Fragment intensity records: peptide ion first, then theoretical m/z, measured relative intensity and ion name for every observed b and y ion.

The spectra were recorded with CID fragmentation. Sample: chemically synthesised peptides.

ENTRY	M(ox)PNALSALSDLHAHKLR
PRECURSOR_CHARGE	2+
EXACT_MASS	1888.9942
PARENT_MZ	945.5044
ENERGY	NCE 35
m/e intensity assignment
288.203 3 y2+
359.138 2 b3+
416.298 10 y3+
430.175 5 b4+
543.260 12 b5+
553.357 29 y4+
595.344 2 y10++
624.394 32 y5+
630.292 6 b6+
669.330 3 b13++
674.378 7 y12++
701.329 4 b7+
730.920 6 y13++
761.453 36 y6+
766.439 31 y14++
814.413 29 b8+
823.460 50 y15++
858.448 17 b16++
871.987 13 y16++
874.537 100 y7+
901.445 18 b9+

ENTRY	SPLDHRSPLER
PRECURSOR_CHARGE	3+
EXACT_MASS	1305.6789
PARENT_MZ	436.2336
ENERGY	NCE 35
m/e intensity assignment
175.119 3 y1+
185.092 6 b2+
209.126 1 y3++
257.653 1 y4++
298.176 4 b3+
301.169 1 y5++
304.162 1 y2+
353.685 6 b6++
379.219 7 y6++
397.201 6 b7++
413.203 32 b4+
417.246 1 y3+
445.728 1 b8++
447.749 100 y7++
502.270 1 b9++
505.262 25 y8++
514.298 7 y4+
550.262 2 b5+
561.804 68 y9++
566.791 7 b10++
601.330 6 y5+
610.331 10 y10++
706.363 1 b6+
757.432 1 y6+
793.395 1 b7+

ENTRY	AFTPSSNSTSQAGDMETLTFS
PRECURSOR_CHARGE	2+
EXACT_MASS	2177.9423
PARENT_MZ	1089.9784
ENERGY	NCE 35
m/e intensity assignment
320.160 3 b3+
354.166 4 y3+
417.213 1 b4+
467.250 2 y4+
504.245 2 b5+
568.298 7 y5+
591.277 5 b6+
697.340 10 y6+
705.320 4 b7+
792.352 5 b8+
828.381 4 y7+
893.400 20 b9+
943.408 4 y8+
980.432 16 b10+
1000.429 25 y9+
1071.466 100 y10+
1108.491 18 b11+
1179.528 33 b12+
1199.525 14 y11+
1236.549 4 b13+
1286.557 22 y12+
1351.576 13 b14+
1387.605 4 y13+
1474.637 5 y14+
1482.617 15 b15+
1588.680 4 y15+
1611.659 26 b16+
1675.712 3 y16+
1712.707 9 b17+
1762.744 1 y17+
1825.791 53 b18+
1859.796 13 y18+
1926.839 8 b19+

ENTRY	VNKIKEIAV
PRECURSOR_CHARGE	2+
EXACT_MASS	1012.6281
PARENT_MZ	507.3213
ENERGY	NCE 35
m/e intensity assignment
189.123 21 y2+
214.119 19 b2+
228.152 1 b4++
280.176 1 y5++
292.200 1 b5++
302.207 3 y3+
336.718 1 y6++
342.214 14 b3+
356.721 2 b6++
400.766 28 y7++
413.263 14 b7++
431.250 13 y4+
448.782 100 b8++
455.298 30 b4+
457.787 82 y8++
559.345 36 y5+
583.393 7 b5+
672.429 63 y6+
712.435 9 b6+
800.524 47 y7+
825.519 42 b7+
896.556 22 b8+
914.567 5 y8+